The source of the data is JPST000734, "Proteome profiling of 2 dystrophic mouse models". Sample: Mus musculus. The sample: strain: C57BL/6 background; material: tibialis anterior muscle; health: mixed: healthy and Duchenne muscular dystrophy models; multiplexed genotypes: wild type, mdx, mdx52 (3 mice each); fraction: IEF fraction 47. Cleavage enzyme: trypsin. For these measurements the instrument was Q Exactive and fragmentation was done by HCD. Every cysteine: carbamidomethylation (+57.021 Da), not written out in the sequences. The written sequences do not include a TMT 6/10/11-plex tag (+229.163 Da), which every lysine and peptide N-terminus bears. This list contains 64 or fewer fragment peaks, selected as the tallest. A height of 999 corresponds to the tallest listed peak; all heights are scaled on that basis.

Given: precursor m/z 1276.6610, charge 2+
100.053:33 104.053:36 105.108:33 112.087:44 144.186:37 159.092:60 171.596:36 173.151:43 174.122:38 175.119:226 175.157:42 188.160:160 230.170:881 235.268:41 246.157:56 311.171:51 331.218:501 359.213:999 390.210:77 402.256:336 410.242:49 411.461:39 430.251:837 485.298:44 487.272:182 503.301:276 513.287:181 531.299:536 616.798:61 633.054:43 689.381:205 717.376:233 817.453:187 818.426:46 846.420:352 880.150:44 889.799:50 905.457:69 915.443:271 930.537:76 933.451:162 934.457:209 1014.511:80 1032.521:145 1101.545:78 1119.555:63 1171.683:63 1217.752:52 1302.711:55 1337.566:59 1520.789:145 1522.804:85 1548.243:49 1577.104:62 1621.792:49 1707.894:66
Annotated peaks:
104.053  imm(M)
112.087  imm(R-NH3)
159.092  imm(W)
175.119  y1
230.170  intact tag
246.157  y2
331.218  a1
359.213  b1
390.210  y4
402.256  a2
430.251  b2
513.287  b3-H2O
531.299  b3
689.381  a4
717.376  b4
817.453  y9
818.426  a5
846.420  b5
905.457  a6
915.443  b6-H2O
930.537  y10
933.451  b6
1014.511  b7-H2O
1032.521  b7
1101.545  b8-H2O
1119.555  b8
1171.683  y12
1302.711  y13
1520.789  y15
Top candidate: EATWESVSMMLQLGGTVIGSAR
Confidence: very high
Mods: only the fixed ones | Formula: C107[13C]4H183N28[15N]O35S2 | Monoisotopic mass: 2551.2977 Da | Precursor error: +3.8 ppm | Bond coverage: 15 of 21 | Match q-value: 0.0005 | Protein: ATP-dependent 6-phosphofructokinase, muscle type (Pfkm, P47857) | Protein's organism: Mus musculus | Measured neutral mass: 2551.307 Da